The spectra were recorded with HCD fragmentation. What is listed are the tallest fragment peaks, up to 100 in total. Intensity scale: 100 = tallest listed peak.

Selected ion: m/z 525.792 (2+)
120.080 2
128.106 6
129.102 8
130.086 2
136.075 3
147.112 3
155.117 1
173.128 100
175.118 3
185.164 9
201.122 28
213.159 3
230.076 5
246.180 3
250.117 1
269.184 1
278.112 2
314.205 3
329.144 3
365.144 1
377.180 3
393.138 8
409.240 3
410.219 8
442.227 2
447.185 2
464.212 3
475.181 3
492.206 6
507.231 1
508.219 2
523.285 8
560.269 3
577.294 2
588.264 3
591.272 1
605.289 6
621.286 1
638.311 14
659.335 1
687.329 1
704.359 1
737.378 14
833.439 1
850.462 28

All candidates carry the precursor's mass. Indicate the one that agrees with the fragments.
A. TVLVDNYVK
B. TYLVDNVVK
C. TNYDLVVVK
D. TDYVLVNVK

A
b and y ion matches: 9 for A, 2 for B, 2 for C and 2 for D.

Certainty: 0.99
Ions assigned:
173.128: a2+
201.122: b2+
850.462: y7+
638.311: y5+
737.378: y6+
185.164: int. VL-CO
523.285: y4+
393.138: int. DNY
129.102: y1-H2O+
492.206: int. VDNY
230.076: int. DN
314.205: b3+
246.180: y2+
147.112: y1+
213.159: int. VL
377.180: int. NYV
136.075: immonium Y
329.144: int. VDN
409.240: y3+
278.112: int. NY
130.086: y1-NH3+
442.227: int. LVDN
621.286: y5-NH3+
250.117: int. NY-CO
833.439: y7-NH3+